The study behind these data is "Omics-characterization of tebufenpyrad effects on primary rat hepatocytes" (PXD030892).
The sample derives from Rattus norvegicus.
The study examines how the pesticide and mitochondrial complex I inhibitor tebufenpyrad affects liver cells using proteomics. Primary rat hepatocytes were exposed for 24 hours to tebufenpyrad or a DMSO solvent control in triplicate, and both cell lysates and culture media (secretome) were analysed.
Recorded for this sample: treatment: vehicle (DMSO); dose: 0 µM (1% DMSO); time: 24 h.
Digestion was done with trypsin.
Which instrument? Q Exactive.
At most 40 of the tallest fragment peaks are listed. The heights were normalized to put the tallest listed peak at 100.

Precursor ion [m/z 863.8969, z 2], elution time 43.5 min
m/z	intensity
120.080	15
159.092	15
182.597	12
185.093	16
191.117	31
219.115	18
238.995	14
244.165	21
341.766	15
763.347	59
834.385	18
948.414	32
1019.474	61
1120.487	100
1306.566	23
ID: AFTTWTANAGIEEC[+57.0215]R
Estimated probability: 0.99
Mods: carbamidomethylation on C14
Chemical formula: C74H111N21O25S
Explained intensity: 83%
Bond coverage: 7 of 14
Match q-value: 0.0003
Protein match: Peroxisomal acyl-coenzyme A oxidase 1 (Acox1, P07872)
Species: Rattus norvegicus
Neutral mass: 1725.779 Da
Residues the ladder does not order: A1-F2, G10-R15
Annotation: 763.35 y6, 834.39 y7, 948.41 y8, 1019.47 y9, 1120.49 y10, 1306.57 y11, 219.12 b2, 191.12 a2, 120.08 immonium F, 159.09 immonium W